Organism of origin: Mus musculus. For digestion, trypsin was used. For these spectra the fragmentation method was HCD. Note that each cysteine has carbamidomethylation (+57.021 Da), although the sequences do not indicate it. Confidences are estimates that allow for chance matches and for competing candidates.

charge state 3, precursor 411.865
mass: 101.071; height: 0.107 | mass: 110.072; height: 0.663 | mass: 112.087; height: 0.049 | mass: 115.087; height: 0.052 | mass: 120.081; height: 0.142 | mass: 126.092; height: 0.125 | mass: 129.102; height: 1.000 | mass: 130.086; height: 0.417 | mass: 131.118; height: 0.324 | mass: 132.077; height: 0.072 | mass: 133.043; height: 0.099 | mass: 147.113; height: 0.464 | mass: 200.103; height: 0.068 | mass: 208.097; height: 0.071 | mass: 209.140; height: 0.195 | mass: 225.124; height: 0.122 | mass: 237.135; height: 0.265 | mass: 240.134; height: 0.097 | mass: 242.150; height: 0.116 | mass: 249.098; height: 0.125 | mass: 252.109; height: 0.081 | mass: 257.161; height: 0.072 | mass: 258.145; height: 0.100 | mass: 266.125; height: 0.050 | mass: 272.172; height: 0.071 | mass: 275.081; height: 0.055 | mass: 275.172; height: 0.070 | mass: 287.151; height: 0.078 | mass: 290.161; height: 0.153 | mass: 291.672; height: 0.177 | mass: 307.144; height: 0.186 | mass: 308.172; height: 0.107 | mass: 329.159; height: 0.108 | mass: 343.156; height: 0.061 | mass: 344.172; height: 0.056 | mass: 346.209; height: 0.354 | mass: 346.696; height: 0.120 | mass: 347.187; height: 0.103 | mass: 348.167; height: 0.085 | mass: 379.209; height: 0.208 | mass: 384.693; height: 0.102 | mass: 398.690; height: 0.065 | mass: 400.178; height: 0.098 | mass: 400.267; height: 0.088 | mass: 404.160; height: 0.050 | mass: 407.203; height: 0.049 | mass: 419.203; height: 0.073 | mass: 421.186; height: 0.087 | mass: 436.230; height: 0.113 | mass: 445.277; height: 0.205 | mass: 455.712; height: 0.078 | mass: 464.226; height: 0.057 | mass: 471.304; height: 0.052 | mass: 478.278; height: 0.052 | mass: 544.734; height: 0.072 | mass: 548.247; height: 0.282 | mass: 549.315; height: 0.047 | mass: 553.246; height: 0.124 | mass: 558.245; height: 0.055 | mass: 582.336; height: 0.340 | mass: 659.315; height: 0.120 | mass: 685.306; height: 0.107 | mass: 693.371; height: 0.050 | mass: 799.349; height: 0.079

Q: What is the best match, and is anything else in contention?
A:
1. KFREDHNCK (near certain)

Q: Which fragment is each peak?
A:
y1 147.113
y2 307.144
y3 421.186
y4 558.245
y8²⁺ 553.246
b6²⁺ 407.203
b7²⁺ 464.226
y1-H2O 129.102
y1-NH3 130.086
y3-NH3 404.160
y8-NH3²⁺ 544.734
b5-NH3 659.315
b6-NH3²⁺ 398.690
b7-NH3²⁺ 455.712
FRED internal 548.247
immonium H 110.072
immonium R-NH3 112.087
immonium F 120.081
immonium C(cam) 133.043

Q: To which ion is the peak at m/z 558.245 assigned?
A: m/z 558.245, ion y4, the last 4 residues (HNCK), charge 1+.